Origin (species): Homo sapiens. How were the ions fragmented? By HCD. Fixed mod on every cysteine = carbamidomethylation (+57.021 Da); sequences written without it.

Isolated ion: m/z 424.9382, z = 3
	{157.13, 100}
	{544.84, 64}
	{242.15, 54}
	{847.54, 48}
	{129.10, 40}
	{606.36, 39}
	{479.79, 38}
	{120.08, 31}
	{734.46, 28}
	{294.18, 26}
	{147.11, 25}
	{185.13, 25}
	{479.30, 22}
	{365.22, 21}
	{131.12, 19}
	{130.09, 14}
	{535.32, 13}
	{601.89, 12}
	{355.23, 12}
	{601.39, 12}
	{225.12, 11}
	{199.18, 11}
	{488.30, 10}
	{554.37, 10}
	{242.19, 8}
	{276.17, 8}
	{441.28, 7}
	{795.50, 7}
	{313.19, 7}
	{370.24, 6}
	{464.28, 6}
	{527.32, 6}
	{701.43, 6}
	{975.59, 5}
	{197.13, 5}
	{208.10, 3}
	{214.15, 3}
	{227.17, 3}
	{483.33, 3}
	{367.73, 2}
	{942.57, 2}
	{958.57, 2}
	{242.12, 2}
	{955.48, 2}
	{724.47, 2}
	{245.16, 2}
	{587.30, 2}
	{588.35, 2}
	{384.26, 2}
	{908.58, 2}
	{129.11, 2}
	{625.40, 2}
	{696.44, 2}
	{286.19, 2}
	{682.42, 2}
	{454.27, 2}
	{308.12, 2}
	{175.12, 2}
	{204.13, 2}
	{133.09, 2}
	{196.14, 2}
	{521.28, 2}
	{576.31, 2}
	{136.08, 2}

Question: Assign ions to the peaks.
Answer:
  147.11 y1
  204.13 y3++
  734.46 y6
  367.73 y6++
  847.54 y7
  975.59 y8
  488.30 y8++
  544.84 y9++
  601.39 y10++
  185.13 b2
  129.10 y1-H2O
  130.09 y1-NH3
  242.19 y2-H2O
  958.57 y8-NH3
  479.79 y8-NH3++
  157.13 a2
  199.18 int(LL-CO)
  214.15 int(LQ-CO)
  227.17 int(LL)
  242.15 int(LQ)
  276.17 int(KF)
  313.19 int(LQA)
  355.23 int(LLQ)
  441.28 int(LQAK)
  120.08 Imm-F
  601.89 y10++ 13C

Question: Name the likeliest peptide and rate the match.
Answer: ALLQLQAKFLK
Certainty: 98%

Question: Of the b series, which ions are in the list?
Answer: b2.

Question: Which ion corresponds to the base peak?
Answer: It is a2 at m/z 157.13: the first 2 residues (AL), charge 1+, minus CO.